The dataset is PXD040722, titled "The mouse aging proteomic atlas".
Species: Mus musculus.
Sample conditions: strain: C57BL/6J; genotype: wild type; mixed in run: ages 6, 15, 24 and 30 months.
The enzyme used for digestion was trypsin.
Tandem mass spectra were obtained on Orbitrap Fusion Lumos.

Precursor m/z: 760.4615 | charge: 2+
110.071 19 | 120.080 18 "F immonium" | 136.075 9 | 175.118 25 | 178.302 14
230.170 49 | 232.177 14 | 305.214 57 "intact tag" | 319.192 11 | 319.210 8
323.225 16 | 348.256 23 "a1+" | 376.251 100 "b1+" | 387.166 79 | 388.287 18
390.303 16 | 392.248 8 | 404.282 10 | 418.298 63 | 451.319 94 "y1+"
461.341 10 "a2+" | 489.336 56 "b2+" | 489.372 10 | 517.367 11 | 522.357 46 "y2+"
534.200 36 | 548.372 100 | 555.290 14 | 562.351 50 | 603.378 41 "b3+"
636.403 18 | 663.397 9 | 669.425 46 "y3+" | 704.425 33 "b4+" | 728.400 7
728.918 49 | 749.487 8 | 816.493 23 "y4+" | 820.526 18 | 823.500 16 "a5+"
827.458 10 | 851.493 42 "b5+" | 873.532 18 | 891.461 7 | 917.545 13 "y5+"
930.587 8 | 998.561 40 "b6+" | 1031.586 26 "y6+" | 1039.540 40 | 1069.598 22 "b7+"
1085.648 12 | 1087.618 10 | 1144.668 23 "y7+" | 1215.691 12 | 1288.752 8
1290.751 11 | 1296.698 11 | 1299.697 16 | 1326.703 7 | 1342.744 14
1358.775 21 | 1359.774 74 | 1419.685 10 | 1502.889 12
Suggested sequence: (+304.21)-AINTFFAK(+304.21)
Confidence in the match: confident, 99%
Also possible: -
Modifications: a TMTpro tag on the N-terminus and a TMTpro tag on K8
Formula: C60[13C]14H116N12[15N]4O17
Intensity explained: 43%
Backbone bonds with an ion: 7 of 7
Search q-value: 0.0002
Source protein: La-related protein 4 (Larp4, Q8BWW4)
Organism: Mus musculus
Order not fixed by the main ion series: none